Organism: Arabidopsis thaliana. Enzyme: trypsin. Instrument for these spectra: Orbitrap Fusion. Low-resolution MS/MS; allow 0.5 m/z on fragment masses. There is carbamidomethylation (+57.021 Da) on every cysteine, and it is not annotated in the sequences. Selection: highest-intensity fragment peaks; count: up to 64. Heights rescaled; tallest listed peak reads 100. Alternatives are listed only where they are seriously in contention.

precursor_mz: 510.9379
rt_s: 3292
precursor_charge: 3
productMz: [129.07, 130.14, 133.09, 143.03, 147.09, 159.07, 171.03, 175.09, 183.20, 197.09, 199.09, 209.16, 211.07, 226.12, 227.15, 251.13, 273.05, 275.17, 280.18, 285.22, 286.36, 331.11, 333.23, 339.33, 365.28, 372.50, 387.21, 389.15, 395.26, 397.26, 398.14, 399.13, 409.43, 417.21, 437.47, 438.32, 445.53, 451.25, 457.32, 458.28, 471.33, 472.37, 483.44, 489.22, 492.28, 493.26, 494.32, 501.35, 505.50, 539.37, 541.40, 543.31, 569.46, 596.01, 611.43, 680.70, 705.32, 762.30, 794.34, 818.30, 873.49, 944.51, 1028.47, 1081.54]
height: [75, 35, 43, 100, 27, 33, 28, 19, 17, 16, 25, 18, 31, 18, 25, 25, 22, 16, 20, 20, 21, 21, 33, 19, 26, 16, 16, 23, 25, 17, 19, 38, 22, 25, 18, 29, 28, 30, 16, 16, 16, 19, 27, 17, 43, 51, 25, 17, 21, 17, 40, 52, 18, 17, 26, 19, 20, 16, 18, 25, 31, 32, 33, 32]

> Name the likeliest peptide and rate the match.
GIAAHHAGCLPLWK
Est. probability: 99%
Other candidates: none found

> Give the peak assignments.
147.09: y1 +K
333.23: y2 +W
543.31: y4 +PL
873.49: y7 +GCL
437.47: y7++
944.51: y8 +A
1081.54: y9 +H
541.40: y9++
680.70: y12++ +AAH
492.28: y13+++ +I
171.03: b2 +GI
438.32: b9++
129.07: y1-H2O
143.03: a2
285.22: a4 or b6-H2O++
159.07: Imm-W

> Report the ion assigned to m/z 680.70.
m/z 680.70 corresponds to y12++, i.e. the last 12 residues (AAHHAGCLPLWK), charge 2+.